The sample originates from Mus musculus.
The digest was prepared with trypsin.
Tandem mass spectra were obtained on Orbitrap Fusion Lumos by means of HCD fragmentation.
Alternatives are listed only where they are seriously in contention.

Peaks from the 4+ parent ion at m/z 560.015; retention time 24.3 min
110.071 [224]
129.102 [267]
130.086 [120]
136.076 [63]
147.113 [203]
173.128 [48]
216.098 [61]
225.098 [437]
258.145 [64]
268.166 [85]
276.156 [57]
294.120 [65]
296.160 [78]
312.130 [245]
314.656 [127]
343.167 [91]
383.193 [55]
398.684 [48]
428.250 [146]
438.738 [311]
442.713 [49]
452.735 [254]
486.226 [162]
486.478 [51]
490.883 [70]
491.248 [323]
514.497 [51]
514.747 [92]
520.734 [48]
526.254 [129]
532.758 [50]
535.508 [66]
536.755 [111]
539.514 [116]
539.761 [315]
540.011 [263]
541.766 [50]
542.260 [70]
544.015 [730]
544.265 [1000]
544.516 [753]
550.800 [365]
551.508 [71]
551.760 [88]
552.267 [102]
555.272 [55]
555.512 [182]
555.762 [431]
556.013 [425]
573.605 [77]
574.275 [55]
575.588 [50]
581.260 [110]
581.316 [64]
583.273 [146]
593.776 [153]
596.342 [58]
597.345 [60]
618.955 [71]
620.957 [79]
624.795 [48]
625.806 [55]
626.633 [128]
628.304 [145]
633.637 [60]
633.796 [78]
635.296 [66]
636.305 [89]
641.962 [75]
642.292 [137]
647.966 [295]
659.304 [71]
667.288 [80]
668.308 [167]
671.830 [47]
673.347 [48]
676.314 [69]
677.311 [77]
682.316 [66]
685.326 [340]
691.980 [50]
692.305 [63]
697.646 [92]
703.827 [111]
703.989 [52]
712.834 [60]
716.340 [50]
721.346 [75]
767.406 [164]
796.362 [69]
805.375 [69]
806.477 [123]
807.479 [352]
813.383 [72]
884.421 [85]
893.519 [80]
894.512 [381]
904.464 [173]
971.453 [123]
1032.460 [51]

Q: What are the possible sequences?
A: (pyro)-QAISIRDHM(ox)NTSAQGHSQEK
Probability: 99%

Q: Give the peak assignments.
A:
immonium H	110.071
y_1-H2O	129.102
y_1-NH3	130.086
y_1	147.113
y_2-H2O	258.145
a_3	268.166
y_2	276.156
b_3	296.160
y_5(2+)	314.656
y_6(2+)	343.167
b_4	383.193
y_7-NH3(2+)	398.684
y_8(2+)	442.713
b_8(2+)	452.735
y_9(2+)	486.226
y_13(3+)	490.883
y_4	491.248
y_18(4+)	514.497
y_18(4+) M+1	514.747
b_9(2+)	526.254
y_10(2+)	536.755
p-CH4SO(4+)	544.015
p-CH4SO(4+) M+1	544.265
p-CH4SO(4+) M+2	544.516
p-H2O(4+)	555.512
p-NH3(4+)	555.762
p-NH3(4+) M+1	556.013
b_10-H2O(2+)	574.275
y_15(3+)	581.260
b_10(2+)	583.273
y_11(2+)	593.776
y_16(3+)	618.955
b_11-H2O(2+)	624.795
y_5	628.304
b_11(2+)	633.796
y_12-CH4SO(2+)	635.296
y_17(3+)	647.966
y_12(2+)	667.288
b_12(2+)	677.311
y_6	685.326
b_19(3+)	697.646
b_13-H2O(2+)	703.827
b_13(2+)	712.834
b_7	767.406
y_7-NH3	796.362
b_15(2+)	805.375
y_7	813.383
y_8	884.421
b_8	904.464
y_9	971.453
Further peaks fit a co-eluting peptide: SHSPLPAPPSK, 2+, precursor 559.30. Ions: b_2 225.098, b_3 312.130, y_4 428.250, y_6 596.342, y_8 806.477